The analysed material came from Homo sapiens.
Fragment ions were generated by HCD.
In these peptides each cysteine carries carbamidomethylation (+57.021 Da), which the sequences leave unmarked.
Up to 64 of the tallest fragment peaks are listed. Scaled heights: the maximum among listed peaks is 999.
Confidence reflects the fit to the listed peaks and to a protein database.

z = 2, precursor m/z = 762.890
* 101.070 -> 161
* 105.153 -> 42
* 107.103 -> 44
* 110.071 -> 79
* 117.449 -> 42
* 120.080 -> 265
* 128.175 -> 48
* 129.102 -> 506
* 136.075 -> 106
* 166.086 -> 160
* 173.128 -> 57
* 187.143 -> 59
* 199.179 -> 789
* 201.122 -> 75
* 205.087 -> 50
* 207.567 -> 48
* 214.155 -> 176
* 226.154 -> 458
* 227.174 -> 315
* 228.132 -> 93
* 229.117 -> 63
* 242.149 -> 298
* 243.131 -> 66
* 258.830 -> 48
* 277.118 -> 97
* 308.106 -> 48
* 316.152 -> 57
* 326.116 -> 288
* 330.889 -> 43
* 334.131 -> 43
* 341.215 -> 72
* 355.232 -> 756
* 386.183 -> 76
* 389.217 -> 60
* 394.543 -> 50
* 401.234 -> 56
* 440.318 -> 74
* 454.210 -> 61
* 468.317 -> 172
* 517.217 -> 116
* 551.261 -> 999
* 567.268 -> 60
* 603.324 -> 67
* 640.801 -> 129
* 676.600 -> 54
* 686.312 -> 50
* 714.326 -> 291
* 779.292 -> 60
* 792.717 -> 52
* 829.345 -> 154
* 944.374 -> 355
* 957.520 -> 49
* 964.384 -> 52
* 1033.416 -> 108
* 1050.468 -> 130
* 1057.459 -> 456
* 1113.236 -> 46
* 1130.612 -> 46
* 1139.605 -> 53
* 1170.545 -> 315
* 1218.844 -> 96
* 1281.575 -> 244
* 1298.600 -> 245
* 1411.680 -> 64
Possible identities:
  IIQLLDDYPKCF (99%)
PTMs: only the fixed ones
Elemental formula: C71H109N15O20S
Calculated mass: 1523.7694 Da
Bond coverage: 11 of 11
Stretches of unproven order: none
Peak annotations:
166.086	y1
326.116	y2
454.210	y3
551.261	y4
714.326	y5
829.345	y6
944.374	y7
1057.459	y8
1170.545	y9
1298.600	y10
1411.680	y11
227.174	b2
355.232	b3
468.317	b4
308.106	y2-H2O
1281.575	y10-NH3
640.801	y10-H2O^2+
199.179	a2
440.318	a4
201.122	LD-CO internal
214.155	IQ-CO internal
226.154	PK internal
229.117	LD internal
242.149	IQ internal
386.183	PKC internal
389.217	YPK internal
101.070	immonium Q
120.080	immonium F
136.075	immonium Y